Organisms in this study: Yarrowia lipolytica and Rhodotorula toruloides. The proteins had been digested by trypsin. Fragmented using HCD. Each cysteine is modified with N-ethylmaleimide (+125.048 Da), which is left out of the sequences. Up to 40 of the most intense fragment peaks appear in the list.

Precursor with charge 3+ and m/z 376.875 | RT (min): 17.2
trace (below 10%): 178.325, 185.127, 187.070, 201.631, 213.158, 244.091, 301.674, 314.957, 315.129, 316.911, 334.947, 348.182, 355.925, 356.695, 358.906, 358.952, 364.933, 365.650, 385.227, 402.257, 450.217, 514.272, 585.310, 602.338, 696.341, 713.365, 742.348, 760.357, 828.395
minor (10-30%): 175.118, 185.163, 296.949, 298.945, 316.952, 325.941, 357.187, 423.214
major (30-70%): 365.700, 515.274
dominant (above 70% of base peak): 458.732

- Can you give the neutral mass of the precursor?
  It is 1127.603 Da, since (m/z − 1.00728) × 3 gives that value.

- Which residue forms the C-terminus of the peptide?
  Arginine, written R.

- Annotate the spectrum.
  175.118 = y1 | 402.257 = y3 | 201.631 = y3++ | 602.338 = y5 | 301.674 = y5++ | 365.700 = y6++ | 423.214 = y7++ | 458.732 = y8++ | 515.274 = y9++ | 213.158 = b2 | 385.227 = y3-NH3 | 514.272 = y4-NH3 | 585.310 = y5-NH3 | 713.365 = y6-NH3 | 356.695 = y6-H2O++ | 357.187 = y6-NH3++ | 828.395 = y7-NH3 | 450.217 = y8-NH3++ | 185.163 = a2 | 185.127 = LA internal | 187.070 = AD internal | 244.091 = DQ internal | 315.129 = ADQ internal

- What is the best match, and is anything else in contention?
  VLADQAEARR
Assignment confidence: almost certain, 99%
Could also be: none found

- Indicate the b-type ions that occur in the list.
  b2.